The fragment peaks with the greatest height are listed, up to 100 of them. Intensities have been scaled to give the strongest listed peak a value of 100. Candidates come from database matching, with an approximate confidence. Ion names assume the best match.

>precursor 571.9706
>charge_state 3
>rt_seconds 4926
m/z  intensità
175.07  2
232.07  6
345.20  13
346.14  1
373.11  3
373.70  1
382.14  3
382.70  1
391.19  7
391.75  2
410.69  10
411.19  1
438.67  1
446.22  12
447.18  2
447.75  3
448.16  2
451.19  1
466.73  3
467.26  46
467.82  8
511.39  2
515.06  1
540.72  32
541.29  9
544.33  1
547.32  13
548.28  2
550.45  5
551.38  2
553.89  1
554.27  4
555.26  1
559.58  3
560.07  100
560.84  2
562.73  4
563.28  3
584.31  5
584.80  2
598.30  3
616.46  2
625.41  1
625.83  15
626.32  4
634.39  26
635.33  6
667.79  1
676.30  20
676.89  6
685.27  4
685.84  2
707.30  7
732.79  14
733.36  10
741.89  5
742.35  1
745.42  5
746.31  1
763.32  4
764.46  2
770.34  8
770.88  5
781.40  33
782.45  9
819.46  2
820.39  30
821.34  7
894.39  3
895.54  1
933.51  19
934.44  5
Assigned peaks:
  232.07 y(2)
  345.20 y(3)
  446.22 y(4)
  547.32 y(5)
  634.39 y(6)
  781.40 y(7)
  391.19 y(7) 2+
  447.75 y(8) 2+
  707.30 b(4)
  820.39 b(5)
  410.69 b(5) 2+
  933.51 b(6)
  467.26 b(6) 2+
  540.72 b(7) 2+
  584.31 b(8) 2+
  741.89 b(11) 2+
  770.34 b(12) 2+
  625.83 b(9)-H2O 2+
  676.30 b(10)-H2O 2+
  732.79 b(11)-H2O 2+
  447.18 y(4) isotope
  548.28 y(5) isotope
  635.33 y(6) isotope
  782.45 y(7) isotope
  821.34 b(5) isotope
  934.44 b(6) isotope
Assignment: [+304.2071]-DGDDLLFSTTIGR (0.99)
Modifications: a TMTpro tag on the N-terminus | Formula: C68[13C]7H121N17[15N]2O26 | Cleavages seen: 9 of 12 | Taxon: Streptomyces formicae | Neutral mass: 1712.890 Da

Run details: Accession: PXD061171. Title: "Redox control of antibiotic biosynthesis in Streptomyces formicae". Biological source: Streptomyces formicae. Experimental condition: material: whole-cell biomass; medium: SFM agar; time: 5 days growth. Proteins were digested with trypsin. Spectra from Orbitrap Eclipse, fragmentation method CID. Expect fragment mass errors of up to 0.5 m/z.